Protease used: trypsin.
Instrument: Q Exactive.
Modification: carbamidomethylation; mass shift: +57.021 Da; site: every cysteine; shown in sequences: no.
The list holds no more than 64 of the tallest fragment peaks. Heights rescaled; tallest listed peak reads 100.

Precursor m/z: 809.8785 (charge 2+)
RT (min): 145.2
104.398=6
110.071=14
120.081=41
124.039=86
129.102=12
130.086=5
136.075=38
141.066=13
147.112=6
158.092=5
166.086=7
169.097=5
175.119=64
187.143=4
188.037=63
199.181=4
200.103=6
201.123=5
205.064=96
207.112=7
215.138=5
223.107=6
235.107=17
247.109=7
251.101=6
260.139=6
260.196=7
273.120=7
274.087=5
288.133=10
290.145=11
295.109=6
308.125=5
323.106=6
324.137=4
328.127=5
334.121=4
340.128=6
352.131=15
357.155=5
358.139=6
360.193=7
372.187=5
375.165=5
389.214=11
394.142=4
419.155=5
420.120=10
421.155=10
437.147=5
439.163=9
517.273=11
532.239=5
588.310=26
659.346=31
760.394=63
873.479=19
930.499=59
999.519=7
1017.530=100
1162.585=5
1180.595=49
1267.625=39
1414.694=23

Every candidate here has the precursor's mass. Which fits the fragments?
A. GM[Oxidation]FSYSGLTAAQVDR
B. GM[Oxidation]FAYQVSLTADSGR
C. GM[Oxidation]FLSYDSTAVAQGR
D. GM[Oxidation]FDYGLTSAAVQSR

Choice A, GM[Oxidation]FSYSGLTAAQVDR. Matched b and y ions by option: 16 for A, 7 for B, 6 for C and 5 for D.

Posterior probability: 99%
Annotation:
175.119 y1
290.145 y2
389.214 y3
517.273 y4
588.310 y5
659.346 y6
760.394 y7
873.479 y8
930.499 y9
1017.530 y10
1180.595 y11
1267.625 y12
1414.694 y13
205.064 b2
352.131 b3
439.163 b4
158.092 y1-NH3
273.120 y2-NH3
372.187 y3-NH3
999.519 y10-H2O
1162.585 y11-H2O
141.066 b2-CH4SO
288.133 b3-CH4SO
334.121 b3-H2O
375.165 b4-CH4SO
421.155 b4-H2O
324.137 a3
187.143 int LT-CO
200.103 int AQ
207.112 int FS-CO
215.138 int LT
223.107 int SY-CO
235.107 int FS
251.101 int SY
295.109 int M[Oxidation]F
308.125 int YSG
120.081 imm F
136.075 imm Y